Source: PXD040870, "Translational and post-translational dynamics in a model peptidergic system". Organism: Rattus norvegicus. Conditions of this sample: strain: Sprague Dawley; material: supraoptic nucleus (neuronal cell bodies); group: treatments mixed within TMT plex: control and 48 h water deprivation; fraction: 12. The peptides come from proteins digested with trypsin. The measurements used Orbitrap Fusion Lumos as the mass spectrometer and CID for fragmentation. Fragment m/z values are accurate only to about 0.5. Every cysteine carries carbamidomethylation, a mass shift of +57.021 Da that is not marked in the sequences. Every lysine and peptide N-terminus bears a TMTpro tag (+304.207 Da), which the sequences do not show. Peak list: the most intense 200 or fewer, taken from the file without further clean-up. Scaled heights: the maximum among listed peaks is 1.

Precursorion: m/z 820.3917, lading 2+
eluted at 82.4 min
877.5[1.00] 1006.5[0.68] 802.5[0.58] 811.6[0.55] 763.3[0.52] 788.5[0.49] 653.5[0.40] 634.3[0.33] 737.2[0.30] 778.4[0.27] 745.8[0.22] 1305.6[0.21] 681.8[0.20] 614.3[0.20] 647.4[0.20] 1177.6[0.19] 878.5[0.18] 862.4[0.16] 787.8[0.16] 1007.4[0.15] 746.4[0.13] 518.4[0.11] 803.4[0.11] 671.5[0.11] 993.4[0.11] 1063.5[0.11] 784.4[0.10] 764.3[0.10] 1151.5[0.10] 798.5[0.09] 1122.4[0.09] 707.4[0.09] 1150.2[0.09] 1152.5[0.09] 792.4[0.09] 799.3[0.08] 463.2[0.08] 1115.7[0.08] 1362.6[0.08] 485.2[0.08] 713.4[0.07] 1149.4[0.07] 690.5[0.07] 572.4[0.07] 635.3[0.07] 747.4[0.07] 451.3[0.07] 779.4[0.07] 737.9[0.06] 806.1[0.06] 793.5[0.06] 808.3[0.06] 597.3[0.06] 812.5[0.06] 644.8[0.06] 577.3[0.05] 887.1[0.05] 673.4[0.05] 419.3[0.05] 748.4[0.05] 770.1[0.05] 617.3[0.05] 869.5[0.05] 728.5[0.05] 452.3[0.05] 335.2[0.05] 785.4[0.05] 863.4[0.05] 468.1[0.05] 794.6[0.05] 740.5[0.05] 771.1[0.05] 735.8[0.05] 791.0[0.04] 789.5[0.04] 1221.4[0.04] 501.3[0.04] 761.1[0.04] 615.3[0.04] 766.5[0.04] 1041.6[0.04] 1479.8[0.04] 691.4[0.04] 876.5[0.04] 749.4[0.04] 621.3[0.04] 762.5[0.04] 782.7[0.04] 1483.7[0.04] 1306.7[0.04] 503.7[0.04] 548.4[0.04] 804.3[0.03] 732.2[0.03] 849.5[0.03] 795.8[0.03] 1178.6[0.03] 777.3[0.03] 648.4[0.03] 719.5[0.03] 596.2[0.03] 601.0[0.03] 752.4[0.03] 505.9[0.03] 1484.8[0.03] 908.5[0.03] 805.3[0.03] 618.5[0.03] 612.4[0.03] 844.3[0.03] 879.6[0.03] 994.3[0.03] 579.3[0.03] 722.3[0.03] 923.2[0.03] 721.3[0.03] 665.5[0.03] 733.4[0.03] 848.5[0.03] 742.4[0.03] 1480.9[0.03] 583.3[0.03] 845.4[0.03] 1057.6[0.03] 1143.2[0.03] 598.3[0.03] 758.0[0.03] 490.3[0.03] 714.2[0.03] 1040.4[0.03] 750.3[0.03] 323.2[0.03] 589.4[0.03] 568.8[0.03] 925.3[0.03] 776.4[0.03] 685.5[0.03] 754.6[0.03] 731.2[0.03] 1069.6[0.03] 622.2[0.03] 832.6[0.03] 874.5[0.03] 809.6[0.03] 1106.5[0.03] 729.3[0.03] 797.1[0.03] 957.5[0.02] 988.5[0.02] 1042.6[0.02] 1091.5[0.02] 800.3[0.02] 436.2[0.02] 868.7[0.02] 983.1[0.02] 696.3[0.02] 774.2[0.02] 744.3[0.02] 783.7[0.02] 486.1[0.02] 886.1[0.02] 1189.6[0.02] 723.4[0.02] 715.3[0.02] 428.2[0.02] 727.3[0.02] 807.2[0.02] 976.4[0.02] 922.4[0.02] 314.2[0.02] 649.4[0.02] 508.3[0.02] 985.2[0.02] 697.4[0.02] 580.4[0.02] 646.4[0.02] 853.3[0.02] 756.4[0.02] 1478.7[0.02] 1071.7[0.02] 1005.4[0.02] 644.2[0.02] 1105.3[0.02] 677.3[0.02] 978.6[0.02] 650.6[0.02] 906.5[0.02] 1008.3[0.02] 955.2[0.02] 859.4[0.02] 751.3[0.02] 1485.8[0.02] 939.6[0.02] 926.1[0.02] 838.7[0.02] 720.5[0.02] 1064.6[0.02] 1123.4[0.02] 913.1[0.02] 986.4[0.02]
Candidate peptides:
  NVEMVEGNQGQM [firm]
Modified residues: only the fixed ones; Formula: C60[13C]7H111N17[15N]2O24S2; Bond coverage: 10 of 11; Protein match: Hexokinase-1 (Hk1, P05708); Peptide ends: one end was not made by the enzyme
Peaks accounted for: y3 (335.2), b1 (419.3), y4 (463.2), a2 (490.3), b2-NH3 (501.3), b2 (518.4), y5 (577.3), y6 (634.3), y6+i (635.3), b3 (647.4), b3+i (648.4), y7 (763.3), y7+i (764.3), b4 (778.4), b4+i (779.4), p-H2O²⁺ (811.6), a5 (849.5), b5-H2O (859.4), y8 (862.4), y8+i (863.4), b5 (877.5), b5+i (878.5), b6-H2O (988.5), y9 (993.4), y9+i (994.3), b6 (1006.5), b6+i (1007.4), b7 (1063.5), b7+i (1064.6), y10 (1122.4), y10+i (1123.4), b8 (1177.6), b8+i (1178.6), b9 (1305.6), b9+i (1306.7), b10 (1362.6)